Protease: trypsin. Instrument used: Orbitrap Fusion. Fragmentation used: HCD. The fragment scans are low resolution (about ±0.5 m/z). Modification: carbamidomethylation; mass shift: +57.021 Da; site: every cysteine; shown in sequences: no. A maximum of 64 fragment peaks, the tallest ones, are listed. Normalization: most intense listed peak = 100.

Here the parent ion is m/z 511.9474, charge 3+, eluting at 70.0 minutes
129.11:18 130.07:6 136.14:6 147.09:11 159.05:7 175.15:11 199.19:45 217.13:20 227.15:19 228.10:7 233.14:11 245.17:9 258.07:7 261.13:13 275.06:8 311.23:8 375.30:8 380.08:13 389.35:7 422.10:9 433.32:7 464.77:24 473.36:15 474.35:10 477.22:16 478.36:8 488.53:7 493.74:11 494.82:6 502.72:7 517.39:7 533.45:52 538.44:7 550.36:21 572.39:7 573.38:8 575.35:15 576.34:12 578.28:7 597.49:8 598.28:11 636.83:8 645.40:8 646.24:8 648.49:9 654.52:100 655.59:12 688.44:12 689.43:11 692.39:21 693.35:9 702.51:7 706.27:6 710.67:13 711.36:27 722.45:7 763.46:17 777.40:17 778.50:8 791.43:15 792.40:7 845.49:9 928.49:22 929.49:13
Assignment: IILEHHVNAFGQR [near certain, 99%]
Modifications: none; Molecular formula: C69H108N22O18; Precursor error: -0.5 ppm; Cleavages seen: 9 of 12; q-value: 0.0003; Observed mass: 1532.820 Da; Residues whose order the peaks leave open: A9-Q12
Annotated peaks: 175.15 y1 | 199.19 a2 | 227.15 b2 | 422.10 b7^2+ | 464.77 y8^2+ | 533.45 y9^2+ | 578.28 y5 | 598.28 y10^2+ | 645.40 y11-H2O^2+ | 654.52 y11^2+ | 692.39 y6 | 693.35 y6 13C | 711.36 y12^2+ | 791.43 y7 | 792.40 y7 13C | 928.49 y8 | 929.49 y8 13C